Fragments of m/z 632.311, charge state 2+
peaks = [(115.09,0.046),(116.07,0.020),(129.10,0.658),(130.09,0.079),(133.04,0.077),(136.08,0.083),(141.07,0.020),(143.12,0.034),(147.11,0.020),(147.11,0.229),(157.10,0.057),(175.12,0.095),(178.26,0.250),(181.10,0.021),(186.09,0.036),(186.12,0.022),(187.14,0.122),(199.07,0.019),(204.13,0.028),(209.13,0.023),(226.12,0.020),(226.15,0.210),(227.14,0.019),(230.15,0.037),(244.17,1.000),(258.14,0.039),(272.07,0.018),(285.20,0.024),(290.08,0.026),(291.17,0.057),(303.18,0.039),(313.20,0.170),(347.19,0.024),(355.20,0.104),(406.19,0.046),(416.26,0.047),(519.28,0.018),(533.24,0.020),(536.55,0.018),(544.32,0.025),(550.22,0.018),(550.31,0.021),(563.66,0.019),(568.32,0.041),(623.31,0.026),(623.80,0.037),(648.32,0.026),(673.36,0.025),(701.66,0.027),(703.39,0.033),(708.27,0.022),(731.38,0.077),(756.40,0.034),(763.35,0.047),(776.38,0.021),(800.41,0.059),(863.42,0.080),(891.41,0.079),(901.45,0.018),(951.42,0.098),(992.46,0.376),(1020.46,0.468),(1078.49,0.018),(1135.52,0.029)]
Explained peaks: 147.11 is y1; 244.17 is y2; 533.24 is y4; 951.42 is y8; 157.10 is b2; 313.20 is b3; 568.32 is b6; 731.38 is b7; 891.41 is b8; 1020.46 is b9; 130.09 is y1-NH3; 226.15 is y2-H2O; 227.14 is y2-NH3; 355.20 is y3-H2O; 550.31 is b6-H2O; 129.10 is a2; 285.20 is a3; 703.39 is a7; 863.42 is a8; 992.46 is a9; 272.07 is internal-C(cam)E-H2O; 290.08 is internal-C(cam)E; 708.27 is internal-PGTYC(cam)E; 133.04 is C(cam) immonium; 136.08 is Y immonium
Hits:
* GVRPGTYC(cam)EPK	0.99
Molecular formula: C54H86N16O17S; Explained intensity: 73%

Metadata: Protein cleavage by trypsin. Fragmentation was carried out by HCD, with Orbitrap Fusion Lumos as the instrument.